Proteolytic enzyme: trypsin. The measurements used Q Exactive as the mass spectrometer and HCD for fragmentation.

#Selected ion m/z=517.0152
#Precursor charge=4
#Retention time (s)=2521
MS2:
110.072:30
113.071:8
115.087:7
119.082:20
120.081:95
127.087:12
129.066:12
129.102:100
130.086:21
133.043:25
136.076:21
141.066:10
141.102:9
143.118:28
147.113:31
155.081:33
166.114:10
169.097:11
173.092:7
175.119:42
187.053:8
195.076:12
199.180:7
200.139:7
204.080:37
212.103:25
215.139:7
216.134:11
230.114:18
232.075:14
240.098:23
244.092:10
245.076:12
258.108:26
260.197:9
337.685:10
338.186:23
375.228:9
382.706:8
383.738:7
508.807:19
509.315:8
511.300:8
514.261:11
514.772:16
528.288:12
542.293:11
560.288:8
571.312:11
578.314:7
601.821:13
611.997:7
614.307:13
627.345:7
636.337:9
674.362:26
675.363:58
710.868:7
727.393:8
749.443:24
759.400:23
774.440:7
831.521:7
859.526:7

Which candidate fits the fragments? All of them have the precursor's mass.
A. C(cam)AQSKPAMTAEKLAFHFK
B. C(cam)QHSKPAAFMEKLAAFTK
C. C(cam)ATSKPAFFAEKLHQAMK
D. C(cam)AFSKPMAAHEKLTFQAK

Answer: C
In terms of matched b and y ions, the counts are 4 for A, 1 for B, 11 for C and 3 for D.

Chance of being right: 0.99
Annotation: [(129.102, "y1-H2O"), (120.081, "immonium F"), (675.363, "y11²⁺"), (204.080, "a2"), (147.113, "y1"), (110.072, "immonium H"), (133.043, "a1"), (759.400, "y13²⁺"), (130.086, "y1-NH3"), (232.075, "b2"), (601.821, "y10²⁺"), (614.307, "y5"), (528.288, "y9²⁺"), (727.393, "y6"), (578.314, "y15³⁺"), (611.997, "y16³⁺"), (710.868, "y12²⁺")]